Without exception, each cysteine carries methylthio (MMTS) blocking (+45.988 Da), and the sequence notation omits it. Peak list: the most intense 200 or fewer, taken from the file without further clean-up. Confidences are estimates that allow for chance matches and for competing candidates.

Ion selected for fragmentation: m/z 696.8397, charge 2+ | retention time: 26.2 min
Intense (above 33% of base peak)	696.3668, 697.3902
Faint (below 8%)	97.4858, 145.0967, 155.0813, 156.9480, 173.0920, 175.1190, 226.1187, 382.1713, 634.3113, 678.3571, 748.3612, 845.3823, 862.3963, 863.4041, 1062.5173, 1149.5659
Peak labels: 145.0967 a(2), 155.0813 b(2)-18, 173.0920 b(2), 226.1187 b(3)-18, 634.3113 y(6), 748.3612 y(7), 845.3823 y(8)-17, 862.3963 y(8), 863.4041 y(8) isotope, 1062.5173 y(10), 1149.5659 y(11)
Proposed peptide: ATASSINNSNATNK
ID confidence: 90%
PTMs: none
Monoisotopic mass: 1391.6641 Da
Matched intensity: 16%
Bonds covered: 6 of 13
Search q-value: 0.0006
From protein: Kinesin-like protein KIP3 (KIP3, P53086)
Protein positions: 126-139
Precursor neutral mass: 1391.665 Da
Stretches of unproven order: A1-T2, S5-I6, S9-K14

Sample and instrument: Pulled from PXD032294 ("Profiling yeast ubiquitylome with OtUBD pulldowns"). This one is from Saccharomyces cerevisiae. Sample conditions: material: whole cell lysate, affinity pulldown eluate; medium: YPD; time: mid-exponential phase. The digestion used trypsin. MS used: Q Exactive.